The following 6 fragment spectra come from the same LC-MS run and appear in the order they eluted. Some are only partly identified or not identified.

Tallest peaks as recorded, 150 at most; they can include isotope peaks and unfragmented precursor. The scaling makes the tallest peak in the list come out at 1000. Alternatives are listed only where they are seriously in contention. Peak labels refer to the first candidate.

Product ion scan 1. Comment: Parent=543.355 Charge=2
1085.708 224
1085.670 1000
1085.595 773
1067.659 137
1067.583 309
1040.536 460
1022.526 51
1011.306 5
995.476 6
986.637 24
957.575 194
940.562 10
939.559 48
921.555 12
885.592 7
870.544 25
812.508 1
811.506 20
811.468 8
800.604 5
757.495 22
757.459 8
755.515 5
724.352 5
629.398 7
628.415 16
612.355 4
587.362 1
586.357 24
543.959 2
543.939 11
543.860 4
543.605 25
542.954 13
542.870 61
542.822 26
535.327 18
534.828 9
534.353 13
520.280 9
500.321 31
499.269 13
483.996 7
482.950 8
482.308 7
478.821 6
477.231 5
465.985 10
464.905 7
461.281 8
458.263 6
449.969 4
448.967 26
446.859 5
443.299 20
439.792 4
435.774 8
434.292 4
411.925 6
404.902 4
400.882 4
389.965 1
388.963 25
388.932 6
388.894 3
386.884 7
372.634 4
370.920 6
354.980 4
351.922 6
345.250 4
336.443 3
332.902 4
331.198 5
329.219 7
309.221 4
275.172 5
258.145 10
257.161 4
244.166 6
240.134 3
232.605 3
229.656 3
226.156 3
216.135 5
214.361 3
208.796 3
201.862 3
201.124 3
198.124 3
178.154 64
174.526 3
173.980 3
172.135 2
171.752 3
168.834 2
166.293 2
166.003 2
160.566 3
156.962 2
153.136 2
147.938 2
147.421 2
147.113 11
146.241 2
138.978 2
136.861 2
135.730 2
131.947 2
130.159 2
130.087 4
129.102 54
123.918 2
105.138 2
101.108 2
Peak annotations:
147.113 y1
244.166 y2
331.198 y3
629.398 y6
757.495 y7
885.592 y8
443.299 y8++
986.637 y9
201.124 b2
329.219 b3
755.515 b7
129.102 y1-H2O
130.087 y1-NH3
226.156 y2-H2O
434.292 y8-H2O++
534.353 prec-H2O++
1085.708 prec
101.108 Imm-K
Sequence: VTKKVAKSPK 0.90

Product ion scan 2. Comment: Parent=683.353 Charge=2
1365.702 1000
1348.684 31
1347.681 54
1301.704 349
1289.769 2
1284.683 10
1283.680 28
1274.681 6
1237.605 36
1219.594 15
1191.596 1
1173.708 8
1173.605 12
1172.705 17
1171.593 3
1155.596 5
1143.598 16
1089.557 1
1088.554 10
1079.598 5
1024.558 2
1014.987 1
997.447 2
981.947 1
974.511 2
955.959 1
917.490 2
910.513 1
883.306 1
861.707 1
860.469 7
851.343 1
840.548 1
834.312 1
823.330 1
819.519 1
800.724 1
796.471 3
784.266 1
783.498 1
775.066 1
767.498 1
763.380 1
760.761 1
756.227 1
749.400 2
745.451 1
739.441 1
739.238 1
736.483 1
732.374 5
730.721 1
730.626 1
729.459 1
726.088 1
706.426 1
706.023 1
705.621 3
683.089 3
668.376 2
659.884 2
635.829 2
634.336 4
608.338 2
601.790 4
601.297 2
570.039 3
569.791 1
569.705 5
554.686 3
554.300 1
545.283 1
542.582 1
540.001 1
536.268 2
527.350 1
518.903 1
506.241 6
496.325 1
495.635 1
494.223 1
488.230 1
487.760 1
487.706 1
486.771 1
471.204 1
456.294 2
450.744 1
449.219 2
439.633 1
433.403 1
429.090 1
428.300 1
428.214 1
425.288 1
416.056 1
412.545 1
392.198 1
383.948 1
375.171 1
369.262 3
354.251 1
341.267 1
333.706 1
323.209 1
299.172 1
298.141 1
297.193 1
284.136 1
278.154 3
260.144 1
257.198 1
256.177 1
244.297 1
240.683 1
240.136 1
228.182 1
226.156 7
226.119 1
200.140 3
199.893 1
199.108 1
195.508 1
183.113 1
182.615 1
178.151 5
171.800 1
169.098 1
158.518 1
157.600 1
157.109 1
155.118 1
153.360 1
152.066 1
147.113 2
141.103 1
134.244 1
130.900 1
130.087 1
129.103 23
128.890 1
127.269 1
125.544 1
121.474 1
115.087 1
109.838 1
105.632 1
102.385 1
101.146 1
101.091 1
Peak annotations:
147.113 y1
278.154 y2
392.198 y3
449.219 y4
506.241 y5
634.336 y6
763.380 y7
997.447 y9
256.177 b2
369.262 b3
456.294 b4
732.374 b6
860.469 b7
917.490 b8
974.511 b9
487.760 b9++
1088.554 b10
1219.594 b11
129.103 y1-H2O
130.087 y1-NH3
260.144 y2-H2O
375.171 y3-NH3
1191.596 y11-H2O
668.376 b6-CH4SO
796.471 b7-CH4SO
910.513 b9-CH4SO
1024.558 b10-CH4SO
536.268 b10-NH3++
1155.596 b11-CH4SO
601.297 b11-H2O++
601.790 b11-NH3++
228.182 a2
341.267 a3
428.300 a4
1365.702 prec
1089.557 b10 isotope
Sequence: RVISM(ox)EKGGNMK 0.40; RVISMEKGGNM(ox)K 0.20
Same sequence; the site is what is uncertain.

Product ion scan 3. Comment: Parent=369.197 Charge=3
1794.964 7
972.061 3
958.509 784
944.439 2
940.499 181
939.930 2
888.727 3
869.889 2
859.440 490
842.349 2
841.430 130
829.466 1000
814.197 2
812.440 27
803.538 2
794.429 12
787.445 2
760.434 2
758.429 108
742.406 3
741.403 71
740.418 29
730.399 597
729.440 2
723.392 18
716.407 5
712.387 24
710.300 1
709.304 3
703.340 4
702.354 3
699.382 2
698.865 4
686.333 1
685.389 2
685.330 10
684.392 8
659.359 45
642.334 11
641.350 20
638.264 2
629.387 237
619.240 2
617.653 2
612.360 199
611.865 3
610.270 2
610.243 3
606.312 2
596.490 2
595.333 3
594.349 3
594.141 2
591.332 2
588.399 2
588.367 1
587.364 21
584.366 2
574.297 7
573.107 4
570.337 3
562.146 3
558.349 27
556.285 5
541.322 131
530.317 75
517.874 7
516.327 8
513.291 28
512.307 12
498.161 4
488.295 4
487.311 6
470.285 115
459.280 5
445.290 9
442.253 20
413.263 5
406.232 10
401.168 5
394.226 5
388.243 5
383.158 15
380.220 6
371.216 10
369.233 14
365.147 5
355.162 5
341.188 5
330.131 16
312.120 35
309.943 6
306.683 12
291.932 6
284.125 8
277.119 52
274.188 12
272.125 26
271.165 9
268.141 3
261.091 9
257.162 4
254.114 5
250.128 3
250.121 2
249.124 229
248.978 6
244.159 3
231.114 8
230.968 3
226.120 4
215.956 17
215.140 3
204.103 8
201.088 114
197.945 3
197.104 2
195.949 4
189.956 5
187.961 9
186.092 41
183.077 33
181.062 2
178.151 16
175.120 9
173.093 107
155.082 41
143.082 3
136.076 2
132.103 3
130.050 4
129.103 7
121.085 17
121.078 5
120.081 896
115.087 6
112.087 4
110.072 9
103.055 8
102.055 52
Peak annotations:
274.188 y2
487.311 y4
244.159 y4++
558.349 y5
629.387 y6
758.429 y7
829.466 y8
958.509 y9
277.119 b2
257.162 y2-NH3
413.263 y3-NH3
470.285 y4-NH3
541.322 y5-NH3
271.165 y5-NH3++
612.360 y6-NH3
306.683 y6-NH3++
740.418 y7-H2O
741.403 y7-NH3
812.440 y8-NH3
406.232 y8-H2O++
940.499 y9-H2O
249.124 a2
115.087 int AA-CO
143.082 int AA
173.093 int EA-CO
183.077 int EA-H2O
201.088 int EA
254.114 int AEA-H2O
272.125 int AEA
312.120 int EAE-H2O
330.131 int EAE
401.168 int EAEA
102.055 Imm-E
112.087 Imm-R-NH3
120.081 Imm-F
121.085 Imm-F isotope
250.128 a2 isotope
742.406 y7-NH3 isotope
Sequence: FEAEAAGRRV 0.99

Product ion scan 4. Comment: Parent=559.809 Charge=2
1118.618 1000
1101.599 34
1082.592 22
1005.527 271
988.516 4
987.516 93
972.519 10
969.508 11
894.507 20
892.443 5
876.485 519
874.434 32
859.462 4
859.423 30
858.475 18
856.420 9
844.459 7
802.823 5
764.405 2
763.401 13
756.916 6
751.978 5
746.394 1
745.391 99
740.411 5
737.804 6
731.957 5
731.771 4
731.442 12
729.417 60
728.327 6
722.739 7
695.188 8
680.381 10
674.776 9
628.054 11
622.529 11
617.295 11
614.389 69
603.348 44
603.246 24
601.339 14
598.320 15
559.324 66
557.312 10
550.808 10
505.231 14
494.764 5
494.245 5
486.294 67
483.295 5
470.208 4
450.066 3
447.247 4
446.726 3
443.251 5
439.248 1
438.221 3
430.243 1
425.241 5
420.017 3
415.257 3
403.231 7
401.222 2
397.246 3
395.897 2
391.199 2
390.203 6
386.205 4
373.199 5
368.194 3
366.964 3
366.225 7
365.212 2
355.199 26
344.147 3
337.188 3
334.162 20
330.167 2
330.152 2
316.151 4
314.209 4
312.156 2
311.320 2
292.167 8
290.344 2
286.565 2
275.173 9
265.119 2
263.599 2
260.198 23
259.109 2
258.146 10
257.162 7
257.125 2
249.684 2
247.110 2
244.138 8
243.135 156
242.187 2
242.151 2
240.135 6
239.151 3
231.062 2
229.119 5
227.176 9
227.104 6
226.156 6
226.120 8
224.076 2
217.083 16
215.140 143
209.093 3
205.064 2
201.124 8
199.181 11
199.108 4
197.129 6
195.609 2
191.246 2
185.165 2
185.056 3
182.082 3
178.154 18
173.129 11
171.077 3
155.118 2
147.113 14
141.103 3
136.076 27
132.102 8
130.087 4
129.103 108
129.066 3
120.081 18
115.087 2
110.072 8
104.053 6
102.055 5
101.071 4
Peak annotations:
132.102 y1
260.198 y2
486.294 y4
614.389 y5
729.417 y6
365.212 y6++
876.485 y7
1005.527 y8
243.135 b2
390.203 b3
505.231 b4
859.423 b7
987.516 b8
242.187 y2-H2O
858.475 y7-H2O
859.462 y7-NH3
969.508 b8-H2O
215.140 a2
550.808 prec-H2O++
1118.618 prec
199.108 int PE-CO
209.093 int PE-H2O
226.156 int KP
227.104 int PE
240.135 int EK-H2O
258.146 int EK
337.188 int KPE-H2O
355.199 int KPE
391.199 int FDK
483.295 int KPEK
102.055 Imm-E
120.081 Imm-F
244.138 b2 isotope
988.516 b8 isotope
Sequence: LEFDKPEKL 0.99

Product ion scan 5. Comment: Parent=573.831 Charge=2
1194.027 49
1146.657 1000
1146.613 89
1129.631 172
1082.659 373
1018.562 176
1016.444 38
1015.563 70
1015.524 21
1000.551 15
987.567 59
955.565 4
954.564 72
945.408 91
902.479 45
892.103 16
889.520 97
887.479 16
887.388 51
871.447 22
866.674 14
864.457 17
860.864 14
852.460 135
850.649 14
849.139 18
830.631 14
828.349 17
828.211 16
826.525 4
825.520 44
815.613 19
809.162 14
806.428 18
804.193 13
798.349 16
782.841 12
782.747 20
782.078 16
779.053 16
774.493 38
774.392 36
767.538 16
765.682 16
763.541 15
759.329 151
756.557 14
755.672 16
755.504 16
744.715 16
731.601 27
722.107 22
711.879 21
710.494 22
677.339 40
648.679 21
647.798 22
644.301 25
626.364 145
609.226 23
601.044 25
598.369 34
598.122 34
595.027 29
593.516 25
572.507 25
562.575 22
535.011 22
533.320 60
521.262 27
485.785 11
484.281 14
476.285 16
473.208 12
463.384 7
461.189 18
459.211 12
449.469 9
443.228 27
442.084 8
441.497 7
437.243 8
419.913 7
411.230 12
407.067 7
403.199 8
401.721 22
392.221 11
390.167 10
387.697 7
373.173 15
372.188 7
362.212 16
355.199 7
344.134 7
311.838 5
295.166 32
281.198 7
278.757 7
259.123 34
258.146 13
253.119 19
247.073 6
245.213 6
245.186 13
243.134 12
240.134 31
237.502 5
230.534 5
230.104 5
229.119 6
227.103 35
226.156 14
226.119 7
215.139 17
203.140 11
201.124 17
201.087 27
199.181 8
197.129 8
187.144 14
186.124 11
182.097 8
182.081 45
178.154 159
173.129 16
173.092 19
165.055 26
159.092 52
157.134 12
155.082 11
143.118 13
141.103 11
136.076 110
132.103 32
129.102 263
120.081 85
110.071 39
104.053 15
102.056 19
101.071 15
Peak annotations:
132.103 y1
245.186 y2
392.221 y3
774.493 y6
889.520 y7
1018.562 y8
258.146 b2
373.173 b3
902.479 b7
1015.563 b8
710.494 y6-CH4SO
825.520 y7-CH4SO
954.564 y8-CH4SO
1000.551 y8-H2O
240.134 b2-H2O
443.228 b7-NH3++
987.567 a8
1146.657 prec
102.056 Imm-E
104.053 Imm-M
826.525 y7-CH4SO isotope
955.565 y8-CH4SO isotope
Sequence: KEDLRLM(ox)LI 0.90

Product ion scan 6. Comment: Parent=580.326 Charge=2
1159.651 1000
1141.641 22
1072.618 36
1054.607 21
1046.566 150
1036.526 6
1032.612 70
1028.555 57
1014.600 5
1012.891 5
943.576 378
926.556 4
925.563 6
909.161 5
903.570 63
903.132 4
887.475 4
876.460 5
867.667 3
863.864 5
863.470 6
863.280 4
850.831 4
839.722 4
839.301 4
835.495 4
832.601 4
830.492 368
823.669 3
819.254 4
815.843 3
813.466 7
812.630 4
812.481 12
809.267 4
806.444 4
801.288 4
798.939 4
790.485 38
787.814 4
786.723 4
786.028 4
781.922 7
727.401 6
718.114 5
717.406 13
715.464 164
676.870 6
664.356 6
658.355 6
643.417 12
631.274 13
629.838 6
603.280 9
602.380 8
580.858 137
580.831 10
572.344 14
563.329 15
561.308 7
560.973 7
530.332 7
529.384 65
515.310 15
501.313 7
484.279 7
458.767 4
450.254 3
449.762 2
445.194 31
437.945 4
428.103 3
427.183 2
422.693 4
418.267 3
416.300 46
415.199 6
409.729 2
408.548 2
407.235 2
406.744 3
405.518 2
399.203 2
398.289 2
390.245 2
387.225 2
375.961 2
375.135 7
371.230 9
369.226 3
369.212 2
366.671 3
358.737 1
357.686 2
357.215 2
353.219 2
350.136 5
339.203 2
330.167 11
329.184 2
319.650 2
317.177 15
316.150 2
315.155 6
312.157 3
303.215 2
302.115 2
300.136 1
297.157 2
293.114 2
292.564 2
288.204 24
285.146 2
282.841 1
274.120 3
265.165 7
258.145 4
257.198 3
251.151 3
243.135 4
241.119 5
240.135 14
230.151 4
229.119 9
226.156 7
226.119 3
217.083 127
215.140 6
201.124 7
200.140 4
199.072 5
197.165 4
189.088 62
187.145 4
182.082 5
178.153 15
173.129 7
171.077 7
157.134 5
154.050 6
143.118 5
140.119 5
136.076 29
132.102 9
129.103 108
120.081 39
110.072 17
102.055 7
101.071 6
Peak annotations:
132.102 y1
288.204 y2
416.300 y3
529.384 y4
715.464 y5
830.492 y6
943.576 y7
1072.618 y8
217.083 b2
330.167 b3
445.194 b4
631.274 b5
1028.555 b8
398.289 y3-H2O
812.481 y6-H2O
813.466 y6-NH3
406.744 y6-H2O++
407.235 y6-NH3++
925.563 y7-H2O
1054.607 y8-H2O
199.072 b2-H2O
312.157 b3-H2O
427.183 b4-H2O
189.088 a2
603.280 a5
1159.651 prec
201.124 int ID-CO
215.140 int EI-CO
229.119 int ID
243.135 int EI
274.120 int DW-CO
302.115 int DW
415.199 int IDW
102.055 Imm-E
Sequence: SEIDWLKRI 0.99

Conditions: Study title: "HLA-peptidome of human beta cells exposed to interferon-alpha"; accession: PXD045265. The sample was sourced from Homo sapiens. Conditions of this sample: strain: ECN90 beta-cell line; material: pancreatic beta cells; treatment: interferon-alpha; fraction: even HPLC fractions pool. Digestion enzyme: none used. The data come from Q Exactive HF.